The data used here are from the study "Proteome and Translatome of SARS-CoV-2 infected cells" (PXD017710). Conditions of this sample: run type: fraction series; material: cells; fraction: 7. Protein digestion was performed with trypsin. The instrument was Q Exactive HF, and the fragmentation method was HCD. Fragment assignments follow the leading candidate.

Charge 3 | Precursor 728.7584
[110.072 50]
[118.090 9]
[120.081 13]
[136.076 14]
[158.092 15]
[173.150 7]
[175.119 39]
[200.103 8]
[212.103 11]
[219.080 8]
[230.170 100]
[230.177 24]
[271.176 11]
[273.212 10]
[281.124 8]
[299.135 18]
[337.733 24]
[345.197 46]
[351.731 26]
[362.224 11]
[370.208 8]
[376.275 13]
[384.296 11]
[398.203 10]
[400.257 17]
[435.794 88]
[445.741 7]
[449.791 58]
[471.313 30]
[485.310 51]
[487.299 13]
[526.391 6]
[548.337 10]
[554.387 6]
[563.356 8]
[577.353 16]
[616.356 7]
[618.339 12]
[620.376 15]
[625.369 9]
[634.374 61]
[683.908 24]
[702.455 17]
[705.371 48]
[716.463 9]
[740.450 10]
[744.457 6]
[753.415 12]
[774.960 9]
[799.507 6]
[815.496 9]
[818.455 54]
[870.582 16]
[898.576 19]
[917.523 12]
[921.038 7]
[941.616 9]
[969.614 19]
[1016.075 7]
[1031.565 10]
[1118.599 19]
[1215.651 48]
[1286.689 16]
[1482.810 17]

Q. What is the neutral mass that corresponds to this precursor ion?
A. Neutral mass = 3 × (m/z − 1.00728) = 2183.253 Da.

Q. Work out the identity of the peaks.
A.
175.119 → y1 +R
487.299 → y4 +AQL
618.339 → y5 +M
705.371 → y6 +S
818.455 → y7 +L
917.523 → y8 +V
1031.565 → y9 +N
1118.599 → y10 +S
1215.651 → y11 +P
1286.689 → y12 +A
1482.810 → y14 +PV
345.197 → b1 +[+229.1629]-D
702.455 → b2 +K[+229.1629]
351.731 → b2²⁺
799.507 → b3 +P
400.257 → b3²⁺
898.576 → b4 +V
449.791 → b4²⁺
969.614 → b5 +A
485.310 → b5²⁺
577.353 → b7²⁺ +PS
634.374 → b8²⁺ +N
683.908 → b9²⁺ +V
740.450 → b10²⁺ +L
158.092 → y1-NH3
271.176 → y2-NH3
625.369 → b8-H2O²⁺
774.960 → b11-H2O²⁺
870.582 → a4
941.616 → a5
200.103 → int AQ
219.080 → int SM
281.124 → int PSN-H2O
299.135 → int PSN
398.203 → int PSNV
554.387 → int K[+229.1629]PV
230.170 → whole tag

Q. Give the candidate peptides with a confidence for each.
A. [+229.1629]-DK[+229.1629]PVAPSNVLSMAQLR
Assignment confidence: near certain, 99%
Alternative assignments: none in contention

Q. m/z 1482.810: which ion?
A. m/z: 1482.810 | Ion: y14 | Description: the last 14 residues (PVAPSNVLSMAQLR), charge 1+

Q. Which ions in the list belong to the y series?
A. y1, y4, y5, y6, y7, y8, y9, y10, y11, y12 and y14.